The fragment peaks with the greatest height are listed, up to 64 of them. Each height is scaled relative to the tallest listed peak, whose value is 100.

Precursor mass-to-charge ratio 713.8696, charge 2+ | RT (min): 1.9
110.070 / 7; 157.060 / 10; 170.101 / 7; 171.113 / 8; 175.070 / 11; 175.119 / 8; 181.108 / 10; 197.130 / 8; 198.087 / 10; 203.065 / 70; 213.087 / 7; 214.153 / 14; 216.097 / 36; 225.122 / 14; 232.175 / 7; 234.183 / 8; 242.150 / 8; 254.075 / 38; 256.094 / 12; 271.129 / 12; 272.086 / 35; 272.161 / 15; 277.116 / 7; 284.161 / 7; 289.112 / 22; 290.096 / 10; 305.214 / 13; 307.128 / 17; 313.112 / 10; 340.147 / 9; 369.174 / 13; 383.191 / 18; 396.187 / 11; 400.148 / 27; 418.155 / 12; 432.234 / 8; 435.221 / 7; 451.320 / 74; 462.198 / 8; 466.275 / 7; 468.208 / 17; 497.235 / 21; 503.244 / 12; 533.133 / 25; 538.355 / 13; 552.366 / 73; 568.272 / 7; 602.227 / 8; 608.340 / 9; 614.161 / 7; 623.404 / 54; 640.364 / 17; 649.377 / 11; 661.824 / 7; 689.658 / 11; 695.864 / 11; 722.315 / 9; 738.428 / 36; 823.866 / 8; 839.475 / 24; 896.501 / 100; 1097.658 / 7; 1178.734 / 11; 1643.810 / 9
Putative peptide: DSSQLGTDATK(+304.21) (99%)
Mods: a TMTpro tag on K11; Calculated mass: 1425.7272 Da; Error: -1.8 ppm; Explained intensity: 55%; Bonds covered: 9 of 10; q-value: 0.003; Protein match: Band 4.1-like protein 2 (EPB41L2, O43491); Protein positions: 14-24; Residues whose order the peaks leave open: D1-S2
Peak assignments: 451.32 (y(1)), 552.37 (y(2)), 623.40 (y(3)), 738.43 (y(4)), 839.48 (y(5)), 896.50 (y(6)), 203.07 (b(2)), 290.10 (b(3)), 418.16 (b(4)), 272.09 (b(3)-H2O), 400.15 (b(4)-H2O), 175.07 (a(2)), 171.11 (LG internal), 198.09 (SQ-H2O internal), 214.15 (QL-CO internal), 216.10 (SQ internal), 242.15 (QL internal), 272.16 (LGT internal), 305.21 (tag ion)

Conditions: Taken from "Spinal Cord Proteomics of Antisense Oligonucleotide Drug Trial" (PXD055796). The sample is from Homo sapiens. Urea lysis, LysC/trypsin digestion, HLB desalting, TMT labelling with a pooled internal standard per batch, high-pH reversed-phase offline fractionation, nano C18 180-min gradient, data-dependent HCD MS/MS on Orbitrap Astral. The sample: run type: fraction series; material: spinal cord tissue; extract: high-pH reversed-phase peptide fraction; fraction: 28. Digestion: trypsin. Tandem mass spectra were obtained on Orbitrap Astral by means of HCD fragmentation.